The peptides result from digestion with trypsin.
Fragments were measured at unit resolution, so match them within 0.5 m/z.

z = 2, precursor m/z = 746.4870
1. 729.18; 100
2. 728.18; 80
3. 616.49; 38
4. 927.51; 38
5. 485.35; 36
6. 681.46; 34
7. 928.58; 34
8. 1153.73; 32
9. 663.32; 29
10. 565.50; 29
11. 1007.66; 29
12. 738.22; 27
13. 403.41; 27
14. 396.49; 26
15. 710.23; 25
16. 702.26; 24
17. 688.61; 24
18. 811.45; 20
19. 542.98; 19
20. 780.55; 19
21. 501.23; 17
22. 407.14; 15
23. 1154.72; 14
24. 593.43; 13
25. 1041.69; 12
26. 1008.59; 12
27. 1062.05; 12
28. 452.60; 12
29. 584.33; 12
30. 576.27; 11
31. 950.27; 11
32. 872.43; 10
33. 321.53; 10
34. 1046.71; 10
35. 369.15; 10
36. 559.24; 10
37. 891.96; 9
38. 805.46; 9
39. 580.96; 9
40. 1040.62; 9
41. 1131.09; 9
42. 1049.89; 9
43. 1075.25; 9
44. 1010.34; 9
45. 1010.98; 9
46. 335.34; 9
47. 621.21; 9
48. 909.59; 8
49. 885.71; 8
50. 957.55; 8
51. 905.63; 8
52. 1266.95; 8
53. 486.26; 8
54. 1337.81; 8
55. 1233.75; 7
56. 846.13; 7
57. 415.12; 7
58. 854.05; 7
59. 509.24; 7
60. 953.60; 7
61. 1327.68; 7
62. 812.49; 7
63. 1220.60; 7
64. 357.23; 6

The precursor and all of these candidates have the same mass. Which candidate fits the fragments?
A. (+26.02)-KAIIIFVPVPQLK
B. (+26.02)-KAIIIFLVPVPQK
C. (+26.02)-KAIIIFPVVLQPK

Which one? A, (+26.02)-KAIIIFVPVPQLK. Number of matched b and y ions: 15 for A, 9 for B and 12 for C.

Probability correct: 85%
Explained peaks: y4+ (485.35) | y5+ +V (584.33) | y6+ +P (681.46) | y7+ +V (780.55) | y8+ +F (927.51) | y9+ +I (1040.62) | y10+ +I (1153.73) | y11+ +I (1266.95) | y12+ +A (1337.81) | b5+ (565.50) | b6++ +F (357.23) | b7+ +V (811.45) | b9+ +PV (1007.66) | y8-H2O+ (909.59) | y4+ M+1 (486.26) | b7+ M+1 (812.49) | b9+ M+1 (1008.59) | y10+ M+1 (1154.72)